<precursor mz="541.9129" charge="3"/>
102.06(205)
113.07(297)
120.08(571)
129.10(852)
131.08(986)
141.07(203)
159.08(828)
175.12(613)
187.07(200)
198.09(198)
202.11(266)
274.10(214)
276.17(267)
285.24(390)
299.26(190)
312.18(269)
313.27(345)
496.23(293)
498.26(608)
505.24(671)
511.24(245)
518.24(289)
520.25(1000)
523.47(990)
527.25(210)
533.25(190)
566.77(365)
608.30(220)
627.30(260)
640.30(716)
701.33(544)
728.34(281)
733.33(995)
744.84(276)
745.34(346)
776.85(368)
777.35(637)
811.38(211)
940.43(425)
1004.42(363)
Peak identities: y11++ 733.33 | a2 131.08 | b2 159.08 | y9++ 640.30 | y12++ isotope 777.35 | y1 175.12 | y3 498.26 | imm. F 120.08 | y11-CH4SO++ 701.33 | y7-CH4SO 940.43 | y12++ 776.85 | y8++ 566.77 | y7 1004.42 | y12-CH4SO++ isotope 745.34 | y12+++ 518.24 | y5 728.34 | y12-CH4SO++ 744.84 | y2 312.18 | int. FK 276.17 | y4 627.30 | y9-CH4SO++ 608.30 | int. SGE 274.10 | y6-CH4SO 811.38 | imm. E 102.06 | b2-H2O 141.07 | int. GE 187.07 | b3-H2O 198.09
Peptide: ASGEFKEM(+15.99)TEWHR
Conf.: confident
Mods: oxidation on M8
Calculated monoisotopic mass: 1622.7147 Da
Bonds covered: 10 of 12
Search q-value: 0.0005

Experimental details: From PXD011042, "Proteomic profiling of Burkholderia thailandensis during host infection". Organisms in this study: Homo sapiens and Burkholderia thailandensis. The sample: extract: total lysate (input); fraction: gel band 9. enzyme=trypsin. Instrument for these spectra: Q Exactive.